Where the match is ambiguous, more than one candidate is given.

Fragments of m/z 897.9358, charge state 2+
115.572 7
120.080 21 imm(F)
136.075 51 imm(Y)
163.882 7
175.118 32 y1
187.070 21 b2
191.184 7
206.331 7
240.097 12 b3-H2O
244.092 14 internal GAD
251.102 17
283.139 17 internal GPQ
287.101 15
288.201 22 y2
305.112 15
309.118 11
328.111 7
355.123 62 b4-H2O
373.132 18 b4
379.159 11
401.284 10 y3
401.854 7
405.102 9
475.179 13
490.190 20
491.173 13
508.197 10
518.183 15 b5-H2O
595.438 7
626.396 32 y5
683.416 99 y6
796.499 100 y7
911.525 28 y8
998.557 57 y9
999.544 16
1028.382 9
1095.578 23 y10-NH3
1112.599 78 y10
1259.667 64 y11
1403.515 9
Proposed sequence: EGADYFNSDIGPQILR 0.99
Mods: none
Cleavages seen: 12 of 15
From protein: Ribulose bisphosphate carboxylase large chain (rbcL, Q9TK52)
Protein's organism: Phaeodactylum tricornutum
Neutral mass: 1793.857 Da
Cleavage: one end was not made by the enzyme
Order not shown by the fragments: E1-G2, A3-D4, P12-Q13

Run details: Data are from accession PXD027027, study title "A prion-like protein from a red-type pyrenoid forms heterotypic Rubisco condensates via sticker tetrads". In terms of species, the sample is from Phaeodactylum tricornutum CCAP 1055/1. Protein cleavage by trypsin. Fragmentation by HCD; spectra measured on Q Exactive.